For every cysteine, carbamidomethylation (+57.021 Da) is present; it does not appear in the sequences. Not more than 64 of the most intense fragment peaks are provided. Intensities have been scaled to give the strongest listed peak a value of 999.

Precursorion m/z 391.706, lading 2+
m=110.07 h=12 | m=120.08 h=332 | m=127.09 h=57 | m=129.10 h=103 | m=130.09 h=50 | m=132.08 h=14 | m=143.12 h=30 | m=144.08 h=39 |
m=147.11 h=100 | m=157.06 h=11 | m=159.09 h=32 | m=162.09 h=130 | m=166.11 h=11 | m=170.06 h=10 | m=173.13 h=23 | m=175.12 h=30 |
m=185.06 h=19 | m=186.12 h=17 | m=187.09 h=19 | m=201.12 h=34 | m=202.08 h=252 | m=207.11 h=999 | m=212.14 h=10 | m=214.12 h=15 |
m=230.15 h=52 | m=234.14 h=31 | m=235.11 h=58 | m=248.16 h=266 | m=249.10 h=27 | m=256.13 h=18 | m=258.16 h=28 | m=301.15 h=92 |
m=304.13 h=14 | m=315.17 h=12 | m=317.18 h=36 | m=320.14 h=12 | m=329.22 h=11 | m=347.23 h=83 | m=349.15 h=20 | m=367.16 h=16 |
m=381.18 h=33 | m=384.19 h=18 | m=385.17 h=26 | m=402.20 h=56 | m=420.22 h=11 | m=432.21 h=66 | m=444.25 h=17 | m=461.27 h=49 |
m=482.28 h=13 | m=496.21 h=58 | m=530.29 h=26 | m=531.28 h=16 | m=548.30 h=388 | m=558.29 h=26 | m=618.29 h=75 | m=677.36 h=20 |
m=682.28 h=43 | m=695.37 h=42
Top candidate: SFSNVTK, almost certain
Elemental formula: C34H55N9O12
Theoretical neutral mass: 781.3970 Da
Matched intensity: 78%
Bond coverage: 6 of 6
Observed mass: 781.397 Da
Residues the ladder does not order: none
Ions assigned: y1 147.11, y2 248.16, y3 347.23, y4 461.27, y5 548.30, y6 695.37, b2 235.11, y1-H2O 129.10, y1-NH3 130.09, y2-H2O 230.15, y3-H2O 329.22, y4-NH3 444.25, y5-H2O 530.29, y5-NH3 531.28, y6-H2O 677.36, b3-H2O 304.13, b6-H2O 618.29, a2 207.11, internal-VT-CO 173.13, internal-NV-CO 186.12, internal-VT 201.12, internal-SN 202.08, internal-NV 214.12, internal-SNV 301.15, internal-NVT 315.17, internal-FSN 349.15, internal-SNVT 402.20, imm(F) 120.08

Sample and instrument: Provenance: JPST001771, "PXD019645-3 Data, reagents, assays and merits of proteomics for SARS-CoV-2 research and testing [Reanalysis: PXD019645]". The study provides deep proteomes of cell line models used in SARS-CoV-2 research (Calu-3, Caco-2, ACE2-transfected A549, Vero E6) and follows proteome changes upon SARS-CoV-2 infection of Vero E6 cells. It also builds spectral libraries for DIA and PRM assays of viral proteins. Sample conditions: material: cells. Peptides were generated by digestion with trypsin. The measurements were made on Orbitrap Fusion Lumos.